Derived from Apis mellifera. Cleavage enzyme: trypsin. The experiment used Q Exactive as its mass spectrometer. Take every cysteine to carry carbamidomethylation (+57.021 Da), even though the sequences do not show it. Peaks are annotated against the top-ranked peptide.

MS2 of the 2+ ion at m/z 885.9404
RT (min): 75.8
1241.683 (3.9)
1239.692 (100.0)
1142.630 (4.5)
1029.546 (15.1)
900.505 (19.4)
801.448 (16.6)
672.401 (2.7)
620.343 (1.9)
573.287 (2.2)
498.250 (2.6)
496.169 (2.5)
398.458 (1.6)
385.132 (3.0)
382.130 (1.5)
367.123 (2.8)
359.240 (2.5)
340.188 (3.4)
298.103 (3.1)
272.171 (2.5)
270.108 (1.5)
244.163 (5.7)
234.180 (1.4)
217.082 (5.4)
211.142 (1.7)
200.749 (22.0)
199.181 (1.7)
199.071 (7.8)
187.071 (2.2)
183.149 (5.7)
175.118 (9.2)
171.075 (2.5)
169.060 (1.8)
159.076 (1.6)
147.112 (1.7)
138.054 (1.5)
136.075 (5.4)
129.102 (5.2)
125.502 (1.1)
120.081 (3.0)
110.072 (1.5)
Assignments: y11 at 1239.692 | y8 at 900.505 | y7 at 801.448 | y9 at 1029.546 | y1 at 175.118 | int. ES-H2O at 199.071 | int. PL-CO at 183.149 | int. ES at 217.082 | y10 at 1142.630 | int. EPL at 340.188 | b3-H2O at 298.103 | b4-H2O at 385.132 | y6 at 672.401 | y3 at 359.240 | b2 at 187.071 | y11(2+) at 620.343 | b2-H2O at 169.060 | int. PL at 211.142 | a2 at 159.076
Candidate peptides:
  EGESEPLEVEEAILAR (99%)
Mods: none
Chemical formula: C75H123N19O30
Mass error: -1.2 ppm
Matched intensity: 74%
Bonds covered: 9 of 15
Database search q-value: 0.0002
Source protein: non-specific serine/threonine protein kinase (LOC409821, A0A7M7KXL5)
Residues: 3114-3129
Neutral mass: 1769.866 Da